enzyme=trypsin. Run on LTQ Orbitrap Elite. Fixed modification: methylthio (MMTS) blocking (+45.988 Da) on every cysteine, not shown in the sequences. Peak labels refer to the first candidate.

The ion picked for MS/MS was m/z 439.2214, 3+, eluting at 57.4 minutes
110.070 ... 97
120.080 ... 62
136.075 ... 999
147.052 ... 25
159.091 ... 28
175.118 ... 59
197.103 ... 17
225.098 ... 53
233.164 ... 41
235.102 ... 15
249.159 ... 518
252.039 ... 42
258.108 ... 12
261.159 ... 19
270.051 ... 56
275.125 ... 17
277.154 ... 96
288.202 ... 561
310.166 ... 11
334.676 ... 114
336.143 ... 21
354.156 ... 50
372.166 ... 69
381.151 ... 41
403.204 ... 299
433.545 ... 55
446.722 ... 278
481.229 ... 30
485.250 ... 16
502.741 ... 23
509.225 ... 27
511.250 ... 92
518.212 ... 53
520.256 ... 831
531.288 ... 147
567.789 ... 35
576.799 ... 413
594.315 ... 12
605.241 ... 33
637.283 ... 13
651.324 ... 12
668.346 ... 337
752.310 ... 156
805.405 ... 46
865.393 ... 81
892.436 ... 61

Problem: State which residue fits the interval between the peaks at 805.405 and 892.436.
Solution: Observed difference: 87.031. Matching residue: serine (S). Residue mass: 87.032.

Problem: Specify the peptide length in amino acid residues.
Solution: A total of 10 residues.

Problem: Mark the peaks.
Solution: 175.118 = y1 | 288.202 = y2 | 531.288 = y4 | 668.346 = y5 | 334.676 = y5²⁺ | 805.405 = y6 | 403.204 = y6²⁺ | 892.436 = y7 | 446.722 = y7²⁺ | 520.256 = y8²⁺ | 576.799 = y9²⁺ | 277.154 = b2 | 511.250 = b4 | 651.324 = y5-NH3 | 567.789 = y9-H2O²⁺ | 249.159 = a2 | 433.545 = p-NH3³⁺ | 197.103 = internal SH-CO | 225.098 = internal SH | 233.164 = internal LF-CO | 261.159 = internal LF | 275.125 = internal HH | 354.156 = internal FSH-H2O | 372.166 = internal FSH | 381.151 = internal HQD | 485.250 = internal LFSH | 509.225 = internal FSHH | 518.212 = internal HHQD | 110.070 = imm H | 120.080 = imm F | 136.075 = imm Y

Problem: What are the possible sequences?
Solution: YLFSHHQDLR
Confidence: confident